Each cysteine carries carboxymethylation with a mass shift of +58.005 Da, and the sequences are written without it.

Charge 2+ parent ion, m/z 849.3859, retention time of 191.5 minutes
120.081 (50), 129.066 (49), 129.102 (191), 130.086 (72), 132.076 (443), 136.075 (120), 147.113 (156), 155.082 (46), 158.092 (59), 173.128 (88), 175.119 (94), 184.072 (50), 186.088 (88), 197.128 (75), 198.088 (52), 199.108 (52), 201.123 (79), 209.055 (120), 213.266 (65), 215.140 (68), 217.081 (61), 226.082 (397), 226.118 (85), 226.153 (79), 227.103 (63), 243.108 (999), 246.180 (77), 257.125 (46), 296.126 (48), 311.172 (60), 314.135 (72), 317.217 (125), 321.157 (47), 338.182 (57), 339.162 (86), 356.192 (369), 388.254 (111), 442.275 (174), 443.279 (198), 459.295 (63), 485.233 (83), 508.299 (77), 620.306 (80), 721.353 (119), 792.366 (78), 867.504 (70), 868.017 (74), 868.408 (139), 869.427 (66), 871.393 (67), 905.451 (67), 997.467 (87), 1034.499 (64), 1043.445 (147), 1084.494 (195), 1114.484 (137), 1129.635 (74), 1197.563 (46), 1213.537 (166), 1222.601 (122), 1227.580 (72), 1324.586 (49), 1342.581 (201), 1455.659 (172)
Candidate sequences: {"NQLEESEFTCAAAVK": "99%"}
Chemical formula: C71H112N18O28S
Intensity explained: 52%
Bonds covered: 13 of 14
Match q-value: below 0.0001
Identified fragments: 147.113 is y1, 246.180 is y2, 317.217 is y3, 388.254 is y4, 459.295 is y5, 620.306 is y6, 721.353 is y7, 997.467 is y9, 1084.494 is y10, 1213.537 is y11, 1342.581 is y12, 1455.659 is y13, 792.366 is y14++, 243.108 is b2, 356.192 is b3, 485.233 is b4, 129.102 is y1-H2O, 130.086 is y1-NH3, 226.082 is b2-NH3, 338.182 is b3-H2O, 339.162 is b3-NH3, 217.081 is internal ES, 120.081 is imm(F)

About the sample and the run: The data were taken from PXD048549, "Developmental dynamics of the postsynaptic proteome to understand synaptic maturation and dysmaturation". The study covers Callithrix jacchus and Mus musculus. Sample conditions: health: normal; time: adult; extract: postsynaptic density fraction. The proteins underwent trypsin digestion. Instrument: Q Exactive HF-X; fragmentation: HCD.